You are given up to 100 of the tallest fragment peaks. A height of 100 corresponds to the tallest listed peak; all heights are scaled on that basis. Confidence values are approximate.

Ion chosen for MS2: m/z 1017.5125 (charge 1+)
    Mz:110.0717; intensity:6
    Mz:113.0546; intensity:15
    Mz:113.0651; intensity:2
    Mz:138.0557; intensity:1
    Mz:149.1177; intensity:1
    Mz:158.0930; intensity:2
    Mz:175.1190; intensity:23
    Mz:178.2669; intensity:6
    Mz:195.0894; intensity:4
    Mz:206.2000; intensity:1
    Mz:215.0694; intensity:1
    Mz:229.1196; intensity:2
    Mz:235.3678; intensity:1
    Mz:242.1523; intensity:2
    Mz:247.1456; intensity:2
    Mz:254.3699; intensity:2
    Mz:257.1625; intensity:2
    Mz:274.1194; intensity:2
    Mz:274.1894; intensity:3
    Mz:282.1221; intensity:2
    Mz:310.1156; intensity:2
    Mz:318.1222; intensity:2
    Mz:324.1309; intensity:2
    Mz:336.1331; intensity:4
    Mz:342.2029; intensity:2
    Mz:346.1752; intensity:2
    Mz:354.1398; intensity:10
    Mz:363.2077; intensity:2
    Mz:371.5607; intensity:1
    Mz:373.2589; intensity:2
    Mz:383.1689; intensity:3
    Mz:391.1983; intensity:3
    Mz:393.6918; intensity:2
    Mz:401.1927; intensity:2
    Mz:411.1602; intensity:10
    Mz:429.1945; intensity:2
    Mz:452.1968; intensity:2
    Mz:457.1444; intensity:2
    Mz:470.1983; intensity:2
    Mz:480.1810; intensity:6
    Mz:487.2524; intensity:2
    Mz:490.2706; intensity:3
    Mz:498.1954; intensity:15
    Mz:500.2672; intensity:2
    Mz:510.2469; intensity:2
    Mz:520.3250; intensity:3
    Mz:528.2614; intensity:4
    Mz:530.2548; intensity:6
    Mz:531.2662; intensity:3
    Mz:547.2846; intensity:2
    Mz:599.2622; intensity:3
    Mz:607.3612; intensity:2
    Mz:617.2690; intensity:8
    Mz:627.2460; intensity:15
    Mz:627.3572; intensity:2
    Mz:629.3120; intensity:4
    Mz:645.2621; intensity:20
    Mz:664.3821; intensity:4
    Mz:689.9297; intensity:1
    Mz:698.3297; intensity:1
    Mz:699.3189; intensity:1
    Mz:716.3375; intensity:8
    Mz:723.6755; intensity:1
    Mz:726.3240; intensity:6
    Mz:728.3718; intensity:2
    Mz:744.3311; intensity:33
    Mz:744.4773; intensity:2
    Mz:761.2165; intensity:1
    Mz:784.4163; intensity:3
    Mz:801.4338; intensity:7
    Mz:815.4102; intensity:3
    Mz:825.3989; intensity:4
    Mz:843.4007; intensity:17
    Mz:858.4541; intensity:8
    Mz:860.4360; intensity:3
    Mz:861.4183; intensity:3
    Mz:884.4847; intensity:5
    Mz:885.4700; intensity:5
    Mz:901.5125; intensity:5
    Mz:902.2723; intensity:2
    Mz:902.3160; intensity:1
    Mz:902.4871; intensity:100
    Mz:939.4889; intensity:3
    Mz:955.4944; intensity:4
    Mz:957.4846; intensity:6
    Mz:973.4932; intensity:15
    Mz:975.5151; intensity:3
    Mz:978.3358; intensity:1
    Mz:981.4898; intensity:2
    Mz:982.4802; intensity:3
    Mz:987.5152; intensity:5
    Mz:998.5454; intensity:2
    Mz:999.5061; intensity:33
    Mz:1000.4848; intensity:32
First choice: DTHGSFVVR
Assignment confidence: 0.99
Other possibilities: none in contention
Modifications: none | Precursor error: +1.3 ppm | Cleavages seen: 8 of 8 | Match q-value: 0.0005 | Protein: Nucleolar protein 9 (NOP9, Q86U38) | Taxon: Homo sapiens
Interpreted peaks: 110.0717 [Imm-H] | 175.1190 [y1] | 195.0894 [HG internal] | 247.1456 [FV internal] | 274.1894 [y2] | 282.1221 [HGS internal] | 354.1398 [b3] | 373.2589 [y3] | 383.1689 [a4] | 391.1983 [GSFV internal] | 411.1602 [b4] | 470.1983 [a5] | 480.1810 [b5-H2O] | 498.1954 [b5] | 520.3250 [y4] | 607.3612 [y5] | 617.2690 [a6] | 627.2460 [b6-H2O] | 645.2621 [b6] | 664.3821 [y6] | 716.3375 [a7] | 726.3240 [b7-H2O] | 744.3311 [b7] | 784.4163 [y7-NH3] | 801.4338 [y7] | 815.4102 [a8] | 825.3989 [b8-H2O] | 843.4007 [b8] | 884.4847 [y8-H2O] | 885.4700 [y8-NH3] | 902.4871 [y8] | 999.5061 [prec-H2O] | 1000.4848 [prec-NH3]

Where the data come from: The sample is from Homo sapiens. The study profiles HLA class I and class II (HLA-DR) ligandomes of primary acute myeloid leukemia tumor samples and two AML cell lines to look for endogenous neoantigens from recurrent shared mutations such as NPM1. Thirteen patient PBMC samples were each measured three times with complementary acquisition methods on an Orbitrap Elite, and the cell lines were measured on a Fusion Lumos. Conditions of this sample: clinical group: acute myeloid leukemia; extract: HLA-bound peptides (immunoprecipitation). Undigested sample; no protease applied. Fragmentation method: HCD.